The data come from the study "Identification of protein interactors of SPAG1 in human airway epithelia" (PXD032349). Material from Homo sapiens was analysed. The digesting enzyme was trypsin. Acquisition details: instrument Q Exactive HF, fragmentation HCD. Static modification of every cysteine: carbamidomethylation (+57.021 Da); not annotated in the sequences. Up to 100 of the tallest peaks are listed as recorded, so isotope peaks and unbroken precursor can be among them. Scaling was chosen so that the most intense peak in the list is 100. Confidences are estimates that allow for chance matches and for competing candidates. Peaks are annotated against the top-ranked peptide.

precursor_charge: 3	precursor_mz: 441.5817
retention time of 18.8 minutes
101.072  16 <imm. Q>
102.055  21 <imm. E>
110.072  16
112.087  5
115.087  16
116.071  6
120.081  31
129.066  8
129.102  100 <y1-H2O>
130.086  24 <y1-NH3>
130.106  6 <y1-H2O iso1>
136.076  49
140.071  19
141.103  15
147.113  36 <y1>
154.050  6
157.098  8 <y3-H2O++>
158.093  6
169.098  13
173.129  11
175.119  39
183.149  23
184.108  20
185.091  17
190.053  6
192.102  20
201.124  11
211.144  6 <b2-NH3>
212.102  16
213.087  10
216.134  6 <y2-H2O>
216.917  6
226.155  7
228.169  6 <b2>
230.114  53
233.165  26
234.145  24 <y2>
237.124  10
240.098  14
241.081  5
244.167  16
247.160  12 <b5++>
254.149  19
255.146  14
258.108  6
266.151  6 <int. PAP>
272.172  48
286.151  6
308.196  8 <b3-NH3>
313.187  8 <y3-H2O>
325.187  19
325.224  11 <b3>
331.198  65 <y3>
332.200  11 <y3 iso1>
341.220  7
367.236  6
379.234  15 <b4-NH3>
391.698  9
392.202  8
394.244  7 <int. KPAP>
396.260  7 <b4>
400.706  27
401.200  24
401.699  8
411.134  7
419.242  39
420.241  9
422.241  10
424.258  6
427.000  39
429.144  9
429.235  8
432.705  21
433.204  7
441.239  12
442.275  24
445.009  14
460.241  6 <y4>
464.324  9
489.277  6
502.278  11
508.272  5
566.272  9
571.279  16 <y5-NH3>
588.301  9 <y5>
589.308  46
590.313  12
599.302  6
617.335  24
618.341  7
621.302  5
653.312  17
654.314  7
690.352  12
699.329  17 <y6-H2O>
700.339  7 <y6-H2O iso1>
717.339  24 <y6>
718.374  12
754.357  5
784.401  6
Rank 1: VKPAPIEQEPSK
Confidence: firm
PTMs: none
Calculated monoisotopic mass: 1321.7242 Da
Precursor mass error: -0.7 ppm
Share of listed intensity explained: 30%
Precursor neutral mass: 1321.723 Da